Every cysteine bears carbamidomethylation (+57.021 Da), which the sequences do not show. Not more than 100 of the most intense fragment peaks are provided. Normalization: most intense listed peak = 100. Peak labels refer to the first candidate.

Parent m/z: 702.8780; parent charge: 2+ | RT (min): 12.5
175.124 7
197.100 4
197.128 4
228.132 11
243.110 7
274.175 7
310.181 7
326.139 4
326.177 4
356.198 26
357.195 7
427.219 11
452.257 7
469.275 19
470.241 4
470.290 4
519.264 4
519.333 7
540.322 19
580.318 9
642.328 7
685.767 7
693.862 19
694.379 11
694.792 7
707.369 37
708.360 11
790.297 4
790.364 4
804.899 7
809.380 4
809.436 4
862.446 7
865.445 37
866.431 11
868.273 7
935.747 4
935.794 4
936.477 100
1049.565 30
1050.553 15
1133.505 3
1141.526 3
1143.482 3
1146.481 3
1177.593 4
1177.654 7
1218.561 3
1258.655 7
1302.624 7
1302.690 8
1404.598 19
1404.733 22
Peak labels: 228.132 -> b2, 243.110 -> int. NQ, 310.181 -> y2, 356.198 -> b3, 452.257 -> b4-NH3, 469.275 -> b4, 540.322 -> b5, 580.318 -> b6-NH3, 693.862 -> prec-H2O^2, 707.369 -> y6, 865.445 -> y8, 936.477 -> y9, 1049.565 -> y10, 1258.655 -> b12
Best match: LNQIAGTPQTAYK
Reliability: firm, 99%
Alternatives: none found
Modified residues: none; Precursor mass error: +0.4 ppm; Explained intensity: 56%; Bonds covered: 7 of 12; Neutral mass: 1403.741 Da; Stretches of unproven order: L1-N2, G6-T7, P8-A11

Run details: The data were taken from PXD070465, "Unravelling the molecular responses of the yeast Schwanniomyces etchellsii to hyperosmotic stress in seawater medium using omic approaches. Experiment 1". Experimental condition: organism: Schwanniomyces etchellsii; strain: CECT 11406; material: yeast cells. Digest: trypsin. Instrument = TripleTOF 6600+.